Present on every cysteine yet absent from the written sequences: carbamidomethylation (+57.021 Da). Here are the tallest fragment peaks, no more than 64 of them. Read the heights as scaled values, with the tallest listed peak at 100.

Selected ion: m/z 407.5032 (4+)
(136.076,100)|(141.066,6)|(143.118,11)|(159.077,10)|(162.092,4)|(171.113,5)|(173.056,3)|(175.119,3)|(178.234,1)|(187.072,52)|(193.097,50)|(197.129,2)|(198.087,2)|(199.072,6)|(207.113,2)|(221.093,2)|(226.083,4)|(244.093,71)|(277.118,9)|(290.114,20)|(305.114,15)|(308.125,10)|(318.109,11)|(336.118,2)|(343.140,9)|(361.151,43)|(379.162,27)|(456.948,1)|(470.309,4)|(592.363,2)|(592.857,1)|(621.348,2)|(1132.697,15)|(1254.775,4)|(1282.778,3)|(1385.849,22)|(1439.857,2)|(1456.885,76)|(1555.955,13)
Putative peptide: AVAPRPAAGPLRPVVR
Probability correct: 0.90
Modifications: none; Theoretical neutral mass: 1625.9842 Da; Precursor error: -0.3 ppm; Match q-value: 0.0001; Observed mass: 1625.984 Da; Order taken from the database: P4-R5, A7-R12, P13-V15
Explained peaks:
- y1, 175.119
- y4, 470.309
- y11, 1132.697
- y13, 1385.849
- y14, 1456.885
- y15, 1555.955
- b2, 171.113
- b6, 592.363
- y14-NH3, 1439.857
- a2, 143.118

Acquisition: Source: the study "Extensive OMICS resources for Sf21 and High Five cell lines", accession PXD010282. The study covers Spodoptera frugiperda and Trichoplusia ni. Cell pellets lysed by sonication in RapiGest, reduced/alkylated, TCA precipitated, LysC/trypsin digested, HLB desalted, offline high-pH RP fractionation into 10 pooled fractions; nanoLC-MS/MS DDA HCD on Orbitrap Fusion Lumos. Protease: trypsin. Peaks come from MaxQuant's processed lists, in which most multiply charged fragments are given as 1+.